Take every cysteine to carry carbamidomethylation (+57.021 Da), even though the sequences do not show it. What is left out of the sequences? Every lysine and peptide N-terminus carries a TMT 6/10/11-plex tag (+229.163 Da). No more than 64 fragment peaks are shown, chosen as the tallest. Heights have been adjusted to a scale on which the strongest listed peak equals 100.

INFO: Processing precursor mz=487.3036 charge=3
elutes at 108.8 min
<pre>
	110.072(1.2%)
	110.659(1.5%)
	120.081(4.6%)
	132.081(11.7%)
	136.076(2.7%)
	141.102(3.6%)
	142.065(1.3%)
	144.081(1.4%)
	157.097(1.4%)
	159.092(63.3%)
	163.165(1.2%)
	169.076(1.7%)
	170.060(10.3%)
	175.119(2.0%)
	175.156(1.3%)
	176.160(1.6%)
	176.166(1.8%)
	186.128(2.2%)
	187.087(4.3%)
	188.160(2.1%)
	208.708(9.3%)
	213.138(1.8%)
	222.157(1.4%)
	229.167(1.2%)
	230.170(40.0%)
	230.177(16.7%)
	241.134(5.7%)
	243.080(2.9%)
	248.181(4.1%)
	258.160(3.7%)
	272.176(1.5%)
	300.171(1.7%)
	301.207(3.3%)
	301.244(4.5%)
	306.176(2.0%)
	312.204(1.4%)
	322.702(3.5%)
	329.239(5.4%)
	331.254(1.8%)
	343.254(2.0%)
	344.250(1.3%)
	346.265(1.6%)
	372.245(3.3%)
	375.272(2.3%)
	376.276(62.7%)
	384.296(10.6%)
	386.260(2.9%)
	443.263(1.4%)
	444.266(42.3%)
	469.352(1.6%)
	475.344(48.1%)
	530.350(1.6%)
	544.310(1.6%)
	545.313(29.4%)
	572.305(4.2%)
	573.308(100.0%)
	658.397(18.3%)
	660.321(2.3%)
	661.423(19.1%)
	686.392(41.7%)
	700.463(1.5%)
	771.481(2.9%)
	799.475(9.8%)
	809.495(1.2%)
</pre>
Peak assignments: 376.276 -> y1 +K; 475.344 -> y2 +V; 661.423 -> y3 +W; 329.239 -> b1 +V; 444.266 -> b2 +D; 573.308 -> b3 +E; 686.392 -> b4 +I; 799.475 -> b5 +I; 322.702 -> y3-NH3++; 301.244 -> a1; 545.313 -> a3; 658.397 -> a4; 771.481 -> a5; 272.176 -> internal IW-CO; 300.171 -> internal IW; 159.092 -> Imm-W; 230.170 -> cleaved tag
Candidates:
  VDEIIWVK: 99%
Source protein: N(6)-adenosine-methyltransferase catalytic subunit METTL3 (METTL3, Q86U44); Taxon: Homo sapiens; Observed mass: 1458.889 Da; Residues whose order the peaks leave open: none

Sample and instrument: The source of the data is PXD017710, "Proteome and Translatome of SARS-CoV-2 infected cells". The biological source of the sample is Homo sapiens. Sample details: run type: fraction series; material: cells; fraction: 5. Digestion: trypsin. Instrument = Q Exactive HF; fragmentation = HCD.